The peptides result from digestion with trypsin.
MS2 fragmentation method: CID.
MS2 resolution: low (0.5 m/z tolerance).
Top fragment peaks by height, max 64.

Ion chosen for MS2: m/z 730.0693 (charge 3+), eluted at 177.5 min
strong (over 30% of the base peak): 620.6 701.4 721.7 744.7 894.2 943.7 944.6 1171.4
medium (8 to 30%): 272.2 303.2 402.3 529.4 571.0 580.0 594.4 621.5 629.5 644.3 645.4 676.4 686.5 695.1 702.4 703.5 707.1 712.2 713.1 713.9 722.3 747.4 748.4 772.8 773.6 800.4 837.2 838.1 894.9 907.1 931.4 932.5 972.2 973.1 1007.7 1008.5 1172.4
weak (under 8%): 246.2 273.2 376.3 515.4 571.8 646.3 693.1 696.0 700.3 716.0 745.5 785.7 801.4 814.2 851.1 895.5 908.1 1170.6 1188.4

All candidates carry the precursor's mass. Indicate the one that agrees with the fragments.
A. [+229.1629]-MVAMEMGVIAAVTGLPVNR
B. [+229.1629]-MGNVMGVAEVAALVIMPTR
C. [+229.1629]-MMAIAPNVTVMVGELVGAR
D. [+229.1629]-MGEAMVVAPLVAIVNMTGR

C

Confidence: 99%
Ions assigned: y2 at 246.2; y3 at 303.2; y4 at 402.3; y5 at 515.4; b9-18^2 at 571.0; b9^2 at 580.0; b10-18^2 at 620.6; b10^2 at 629.5; y6 at 644.3; b4 at 676.4; b11^2 at 695.1; y7 at 701.4; y7 13C at 702.4; y14^2 at 721.7; b12^2 at 744.7; b5 at 747.4; b5 13C at 748.4; b13^2 at 772.8; y8 at 800.4; y8 13C at 801.4; b15^2 at 894.2; y9 at 931.4; y9 13C at 932.5; b16^2 at 943.7; b17^2 at 972.2; b18^2 at 1007.7